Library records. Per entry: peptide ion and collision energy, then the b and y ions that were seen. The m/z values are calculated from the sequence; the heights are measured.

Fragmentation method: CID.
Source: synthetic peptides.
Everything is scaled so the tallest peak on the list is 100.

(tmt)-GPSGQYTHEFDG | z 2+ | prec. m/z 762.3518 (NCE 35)
[
471.276 : 1 = b3
498.707 : 1 = y8^2
528.298 : 2 = b4
529.267 : 28 = b8^2
593.788 : 100 = b9^2
604.236 : 8 = y5
656.357 : 10 = b5
667.322 : 44 = b10^2
705.284 : 5 = y6
724.836 : 52 = b11^2
819.420 : 15 = b6
868.347 : 2 = y7
920.468 : 31 = b7
1057.526 : 8 = b8
]

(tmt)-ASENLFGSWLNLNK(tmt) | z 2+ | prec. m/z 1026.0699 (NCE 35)
[
301.207 : 4 = b1
376.276 : 40 = y1
388.239 : 11 = b2
490.319 : 42 = y2
517.282 : 31 = b3
552.324 : 2 = y7^2
580.835 : 4 = y8^2
603.403 : 37 = y3
631.325 : 64 = b4
654.369 : 8 = y9^2
717.446 : 71 = y4
744.409 : 75 = b5
767.933 : 14 = y11^2
830.530 : 45 = y5
832.454 : 7 = y12^2
875.970 : 11 = y13^2
891.477 : 89 = b6
948.499 : 50 = b7
1035.531 : 24 = b8
1103.641 : 25 = y7
1160.662 : 100 = y8
1221.610 : 35 = b9
1307.731 : 88 = y9
1334.694 : 37 = b10
1420.815 : 21 = y10
1448.737 : 32 = b11
1534.858 : 42 = y11
1561.821 : 26 = b12
1663.901 : 10 = y12
1675.864 : 20 = b13
1750.932 : 26 = y13
]

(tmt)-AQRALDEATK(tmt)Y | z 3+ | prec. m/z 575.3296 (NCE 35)
[
293.187 : 4 = b3^2
301.207 : 2 = b1
320.697 : 3 = y3^2
328.706 : 3 = b4^2
385.248 : 3 = b5^2
429.266 : 2 = b2
442.761 : 100 = b6^2
507.283 : 15 = b7^2
539.339 : 7 = y2
542.801 : 6 = b8^2
593.325 : 1 = b9^2
640.387 : 11 = y3
711.424 : 9 = y4
712.391 : 4 = y10^2
840.466 : 33 = y5
884.515 : 3 = b6
955.493 : 2 = y6
1068.578 : 1 = y7
1139.615 : 1 = y8
]

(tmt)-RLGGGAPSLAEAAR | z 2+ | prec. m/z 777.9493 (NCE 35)
[
317.193 : 31 = y3
386.271 : 21 = b1
419.758 : 1 = b7^2
446.236 : 6 = y4
463.274 : 7 = b8^2
471.754 : 3 = y10^2
499.355 : 4 = b2
500.265 : 2 = y11^2
517.273 : 4 = y5
519.817 : 15 = b9^2
528.775 : 1 = y12^2
555.335 : 18 = b10^2
556.377 : 2 = b3
585.317 : 1 = y13^2
613.398 : 4 = b4
619.856 : 100 = b11^2
630.357 : 8 = y6
655.375 : 78 = b12^2
670.420 : 7 = b5
690.893 : 54 = b13^2
717.389 : 2 = y7
741.457 : 20 = b6
814.442 : 24 = y8
838.510 : 1 = b7
885.479 : 8 = y9
925.542 : 9 = b8
942.500 : 9 = y10
999.522 : 10 = y11
1038.626 : 11 = b9
1056.543 : 38 = y12
1109.663 : 15 = b10
1169.627 : 77 = y13
1238.705 : 61 = b11
1309.743 : 10 = b12
1380.780 : 44 = b13
]

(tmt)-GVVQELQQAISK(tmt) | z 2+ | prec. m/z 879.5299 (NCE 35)
[
287.192 : 16 = b1
376.276 : 30 = y1
386.260 : 46 = b2
463.308 : 100 = y2
485.328 : 46 = b3
576.392 : 50 = y3
613.387 : 47 = b4
647.429 : 69 = y4
742.430 : 99 = b5
775.488 : 47 = y5
855.514 : 70 = b6
903.546 : 42 = y6
983.572 : 56 = b7
1016.630 : 67 = y7
1111.631 : 52 = b8
1145.673 : 46 = y8
1182.668 : 65 = b9
1273.731 : 46 = y9
1295.752 : 63 = b10
1372.800 : 39 = y10
1382.784 : 22 = b11
1471.868 : 5 = y11
]

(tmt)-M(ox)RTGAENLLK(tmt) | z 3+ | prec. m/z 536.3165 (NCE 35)
[
376.276 : 50 = y1
446.231 : 50 = b6^2
489.360 : 100 = y2
716.487 : 50 = y4
]

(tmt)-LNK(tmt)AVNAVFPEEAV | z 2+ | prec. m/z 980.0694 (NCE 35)
[
343.254 : 1 = b1
457.297 : 2 = b2
544.261 : 24 = y5
585.374 : 36 = b7^2
634.908 : 66 = b8^2
691.330 : 20 = y6
708.442 : 100 = b9^2
756.969 : 3 = b10^2
790.398 : 1 = y7
814.555 : 4 = b3
821.490 : 24 = b11^2
886.011 : 74 = b12^2
921.530 : 59 = b13^2
984.661 : 4 = b5
1098.703 : 7 = b6
1169.741 : 11 = b7
1268.809 : 42 = b8
1415.877 : 54 = b9
1616.885 : 1 = y13
]